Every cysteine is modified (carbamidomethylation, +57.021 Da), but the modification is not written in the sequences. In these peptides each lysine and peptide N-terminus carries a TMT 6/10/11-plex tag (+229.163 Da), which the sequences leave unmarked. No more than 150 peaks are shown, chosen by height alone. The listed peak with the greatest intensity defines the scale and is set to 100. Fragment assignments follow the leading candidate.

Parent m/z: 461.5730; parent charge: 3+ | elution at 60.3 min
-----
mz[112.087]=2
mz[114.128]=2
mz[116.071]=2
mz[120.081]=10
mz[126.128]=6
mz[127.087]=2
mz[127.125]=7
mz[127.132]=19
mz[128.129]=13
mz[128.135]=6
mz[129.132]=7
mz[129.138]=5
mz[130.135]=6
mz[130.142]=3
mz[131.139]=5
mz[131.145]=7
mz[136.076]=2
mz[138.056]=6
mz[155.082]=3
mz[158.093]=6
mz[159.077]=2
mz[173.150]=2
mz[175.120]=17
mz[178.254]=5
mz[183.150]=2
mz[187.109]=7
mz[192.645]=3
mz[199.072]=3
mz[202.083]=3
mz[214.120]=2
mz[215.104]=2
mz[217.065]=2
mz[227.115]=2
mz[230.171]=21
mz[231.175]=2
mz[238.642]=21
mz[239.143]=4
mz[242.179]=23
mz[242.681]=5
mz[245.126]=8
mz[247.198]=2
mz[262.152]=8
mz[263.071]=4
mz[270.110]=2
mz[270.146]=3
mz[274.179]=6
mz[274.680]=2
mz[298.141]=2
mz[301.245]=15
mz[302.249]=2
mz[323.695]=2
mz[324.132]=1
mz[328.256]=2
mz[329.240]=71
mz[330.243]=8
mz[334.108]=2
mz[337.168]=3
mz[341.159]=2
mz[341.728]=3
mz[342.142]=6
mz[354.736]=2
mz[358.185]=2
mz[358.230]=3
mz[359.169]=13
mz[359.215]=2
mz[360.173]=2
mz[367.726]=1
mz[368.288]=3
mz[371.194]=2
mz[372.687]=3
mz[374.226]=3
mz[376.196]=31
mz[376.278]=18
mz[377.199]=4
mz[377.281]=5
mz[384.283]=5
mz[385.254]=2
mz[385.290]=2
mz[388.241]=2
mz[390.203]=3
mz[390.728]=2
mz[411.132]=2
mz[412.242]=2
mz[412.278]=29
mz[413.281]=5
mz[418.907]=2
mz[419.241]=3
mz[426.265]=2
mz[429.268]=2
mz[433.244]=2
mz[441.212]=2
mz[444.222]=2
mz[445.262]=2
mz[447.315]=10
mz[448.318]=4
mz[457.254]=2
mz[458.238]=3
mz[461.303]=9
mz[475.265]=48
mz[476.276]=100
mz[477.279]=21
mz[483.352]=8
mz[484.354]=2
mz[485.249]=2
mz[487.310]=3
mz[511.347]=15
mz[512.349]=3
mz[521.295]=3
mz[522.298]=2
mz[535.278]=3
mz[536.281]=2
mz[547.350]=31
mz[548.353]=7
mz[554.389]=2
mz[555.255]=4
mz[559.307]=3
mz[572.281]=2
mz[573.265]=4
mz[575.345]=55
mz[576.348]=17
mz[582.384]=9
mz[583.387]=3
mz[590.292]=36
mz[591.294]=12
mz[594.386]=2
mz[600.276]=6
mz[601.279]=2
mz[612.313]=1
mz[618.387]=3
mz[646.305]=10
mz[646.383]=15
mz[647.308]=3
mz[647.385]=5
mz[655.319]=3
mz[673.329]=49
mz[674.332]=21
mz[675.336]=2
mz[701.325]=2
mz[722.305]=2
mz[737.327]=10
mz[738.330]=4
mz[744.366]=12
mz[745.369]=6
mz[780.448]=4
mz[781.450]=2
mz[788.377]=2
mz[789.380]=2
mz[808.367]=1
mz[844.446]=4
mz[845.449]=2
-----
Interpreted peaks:
112.087 immonium R-NH3
126.128 tag reporter
127.125 tag reporter
127.132 tag reporter
128.129 tag reporter
128.135 tag reporter
129.132 tag reporter
129.138 tag reporter
130.135 tag reporter
130.142 tag reporter
131.139 tag reporter
131.145 tag reporter
158.093 y1-NH3
175.120 y1
187.109 DV-CO internal
202.083 NS internal
214.120 VN internal
215.104 DV internal
230.171 cleaved tag
231.175 cleaved tag isotope
245.126 y2-NH3
262.152 y2
263.071 M(ox)D internal
301.245 a1
302.249 a1 isotope
329.240 b1
330.243 b1 isotope
334.108 AM(ox)D internal
358.185 y3-H2O
359.169 y3-NH3
360.173 y3-NH3 isotope
376.196 y3
377.199 y3 isotope
412.278 b2-CH4SO
413.281 b2-CH4SO isotope
457.254 y4-H2O
458.238 y4-NH3
475.265 y4
476.276 b2
477.279 b2 isotope
511.347 b3-CH4SO
512.349 b3-CH4SO isotope
547.350 a3
548.353 a3 isotope
572.281 y5-H2O
573.265 y5-NH3
575.345 b3
576.348 b3 isotope
582.384 b4-CH4SO
583.387 b4-CH4SO isotope
590.292 y5
591.294 y5 isotope
618.387 a4
646.383 b4
647.385 b4 isotope
673.329 y6-CH4SO
674.332 y6-CH4SO isotope
675.336 y6-CH4SO 2nd isotope
737.327 y6
738.330 y6 isotope
744.366 y7-CH4SO
745.369 y7-CH4SO isotope
808.367 y7
844.446 b6-CH4SO
845.449 b6-CH4SO isotope
Best match: VM(ox)VAM(ox)DVNSR [near certain, 99%]
Elemental formula: C53[13C]4H100N15[15N]O19S2; Calculated mass: 1381.6897 Da; Precursor error: +5.4 ppm; Share of listed intensity explained: 73%; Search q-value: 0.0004; Organism: Desulfitobacterium hafniense; Measured neutral mass: 1381.697 Da

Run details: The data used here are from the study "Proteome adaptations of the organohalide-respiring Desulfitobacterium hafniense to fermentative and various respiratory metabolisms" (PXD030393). Species sampled: Desulfitobacterium hafniense DCB-2. Experimental condition: strain: DCB-2; material: cells; extract: OFF-Gel peptide fraction; fraction: 06. Digestion of the proteins employed trypsin. Data were collected with HCD fragmentation on Orbitrap Fusion Lumos.